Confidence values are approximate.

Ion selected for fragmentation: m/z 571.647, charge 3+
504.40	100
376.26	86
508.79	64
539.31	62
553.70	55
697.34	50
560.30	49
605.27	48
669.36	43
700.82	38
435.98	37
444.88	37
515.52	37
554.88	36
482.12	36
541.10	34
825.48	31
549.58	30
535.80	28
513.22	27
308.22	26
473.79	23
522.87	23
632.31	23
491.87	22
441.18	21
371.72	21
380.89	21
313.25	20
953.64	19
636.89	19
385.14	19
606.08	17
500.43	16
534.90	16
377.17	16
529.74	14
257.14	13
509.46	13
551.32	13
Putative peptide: ALQQQQQQQQQK[TMT6plex]
Posterior probability: 0.99
Alternative assignments: n/a
PTMs: a TMT 6/10/11-plex tag on K12
Calculated monoisotopic mass: 1711.9168 Da
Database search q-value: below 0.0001
Protein match: GRB10-interacting GYF protein 2 (GIGYF2, Q6Y7W6)
Location: 974-985
Species: Homo sapiens
Stretches of unproven order: A1-Q3
Identified fragments:
504.40	100 [y2]
376.26	86 [y1]
508.79	64 [y6²⁺]
539.31	62 [unassigned]
553.70	55 [unassigned]
697.34	50 [b6]
560.30	49 [unassigned]
605.27	48 [b10²⁺]
669.36	43 [b11²⁺]
700.82	38 [y9²⁺]
435.98	37 [unassigned]
444.88	37 [y5²⁺]
515.52	37 [unassigned]
554.88	36 [unassigned]
482.12	36 [unassigned]
541.10	34 [b9²⁺]
825.48	31 [b7]
549.58	30 [unassigned]
535.80	28 [unassigned]
513.22	27 [unassigned]
308.22	26 [unassigned]
473.79	23 [unassigned]
522.87	23 [unassigned]
632.31	23 [y3]
491.87	22 [unassigned]
441.18	21 [b4]
371.72	21 [unassigned]
380.89	21 [y4²⁺]
313.25	20 [b3]
953.64	19 [b8]
636.89	19 [y8²⁺]
385.14	19 [unassigned]
606.08	17 [unassigned]
500.43	16 [unassigned]
534.90	16 [unassigned]
377.17	16 [y1 isotope]
529.74	14 [unassigned]
257.14	13 [unassigned]
509.46	13 [unassigned]
551.32	13 [b5-H2O]

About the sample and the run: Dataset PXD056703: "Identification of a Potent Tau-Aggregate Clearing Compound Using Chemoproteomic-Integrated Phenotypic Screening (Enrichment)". This sample is of Homo sapiens origin. Recorded for this sample: strain: SH-SY5Y; material: cell lysate; extract: streptavidin enrichment of probe-labelled proteins. The proteins were cleaved with trypsin. The instrument was Orbitrap Fusion Lumos, and the fragmentation method was CID. Fragments were measured at unit resolution, so match them within 0.5 m/z.